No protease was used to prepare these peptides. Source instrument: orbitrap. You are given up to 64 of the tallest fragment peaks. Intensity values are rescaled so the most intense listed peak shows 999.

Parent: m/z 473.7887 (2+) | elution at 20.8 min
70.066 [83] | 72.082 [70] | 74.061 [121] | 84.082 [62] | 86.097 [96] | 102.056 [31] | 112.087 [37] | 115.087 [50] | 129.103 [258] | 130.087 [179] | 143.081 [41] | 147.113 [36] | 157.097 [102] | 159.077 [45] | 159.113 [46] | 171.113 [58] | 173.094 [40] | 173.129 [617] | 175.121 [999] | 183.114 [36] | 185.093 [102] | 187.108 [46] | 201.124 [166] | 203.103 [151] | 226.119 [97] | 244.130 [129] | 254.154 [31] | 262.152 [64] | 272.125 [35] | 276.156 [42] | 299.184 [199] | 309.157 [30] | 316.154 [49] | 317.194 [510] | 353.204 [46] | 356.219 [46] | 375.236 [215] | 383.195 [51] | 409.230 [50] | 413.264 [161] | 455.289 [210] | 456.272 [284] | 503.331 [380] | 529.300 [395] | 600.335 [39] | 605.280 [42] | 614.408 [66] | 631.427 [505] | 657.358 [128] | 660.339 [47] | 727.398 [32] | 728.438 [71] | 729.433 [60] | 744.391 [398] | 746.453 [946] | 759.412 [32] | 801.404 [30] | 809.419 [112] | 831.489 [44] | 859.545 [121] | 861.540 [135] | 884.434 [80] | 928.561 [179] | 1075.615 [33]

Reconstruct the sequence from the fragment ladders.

Converting the precursor at m/z 473.7887 (2+) to neutral mass gives 945.563 Da.

The y series is read from the C-terminus and starts from water plus a proton (19.018):
y1 175.121: +156.103 = R
y2 262.152: +87.031 = S
y3 375.236: +113.084 = L/I
y4 503.331: +128.095 = K
y5 631.427: +128.096 = K
y6 746.453: +115.026 = D
y7 859.545: +113.092 = L/I
Beyond the last y ion, up to the whole peptide (MH+): 87.03 = S

Reading from the N-terminal end, the b series starts at a proton (1.007):
b2 201.124: +200.117 = possibly L/I + S, or T + V
b3 316.154: +115.030 = D

Match = SIDKKISR, mass (calc.) = 945.561 Da. Note that the steps do not separate L from I.

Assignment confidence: 0.99
Ions assigned:
175.121  y1
746.453  y6
173.129  a2
631.427  y5
503.331  y4
375.236  y3
201.124  b2
244.130  int DK
859.545  y7
86.097  L/I immonium
728.438  y6-H2O
262.152  y2
84.082  K-NH3 immonium
729.433  y6-NH3
316.154  b3
112.087  R-NH3 immonium
183.114  b2-H2O